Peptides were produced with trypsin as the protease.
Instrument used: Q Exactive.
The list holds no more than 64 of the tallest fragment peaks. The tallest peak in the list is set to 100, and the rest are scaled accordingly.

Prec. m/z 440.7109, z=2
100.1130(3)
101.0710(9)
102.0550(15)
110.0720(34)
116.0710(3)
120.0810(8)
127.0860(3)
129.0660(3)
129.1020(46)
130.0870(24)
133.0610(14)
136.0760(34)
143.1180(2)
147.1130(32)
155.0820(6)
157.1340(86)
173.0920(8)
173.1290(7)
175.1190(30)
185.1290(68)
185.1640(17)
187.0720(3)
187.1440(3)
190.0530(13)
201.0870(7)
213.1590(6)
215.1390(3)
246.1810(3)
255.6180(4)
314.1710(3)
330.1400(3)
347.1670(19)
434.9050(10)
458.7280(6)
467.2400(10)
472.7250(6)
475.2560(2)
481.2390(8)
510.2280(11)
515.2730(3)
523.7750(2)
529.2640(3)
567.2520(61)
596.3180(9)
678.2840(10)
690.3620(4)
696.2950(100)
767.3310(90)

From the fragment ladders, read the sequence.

Precursor (2+) at m/z 440.7109: neutral mass 879.407 Da.

y ladder (C-terminus first), start = water + proton (19.018):
y1 175.1190: +156.1012 = R
y3 347.1670: +172.0480 = possibly D + G (order not shown)
y4 510.2280: +163.0610 = Y
y5 567.2520: +57.0240 = G
y6 696.2950: +129.0430 = E
y7 767.3310: +71.0360 = A
End of the y ladder to MH+: 113.08 = L/I

The b series goes from the N-terminus, and its starting value is a proton (1.007):
b2 185.1290: +184.1217 = possibly A + L/I (order not shown)
b3 314.1710: +129.0420 = E

The steps fix LAEGY[172.0480 Da]R, where a mass stands for residues that they leave open. Read L as L or I.

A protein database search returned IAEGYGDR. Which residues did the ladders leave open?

GD weighs 172.048, for the gap of 172.0480.
Its calculated mass is 879.409 Da, and the precursor gives 879.407.

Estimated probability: 99%
Fragment matches: 696.2950 y6, 767.3310 y7, 157.1340 a2, 185.1290 b2, 567.2520 y5, 136.0760 imm Y, 175.1190 y1, 347.1670 y3, 102.0550 imm E, 510.2280 y4, 678.2840 y6-H2O, 173.0920 int AE-CO, 201.0870 int AE, 255.6180 y4^2+, 187.0720 int EG, 314.1710 b3, 330.1400 y3-NH3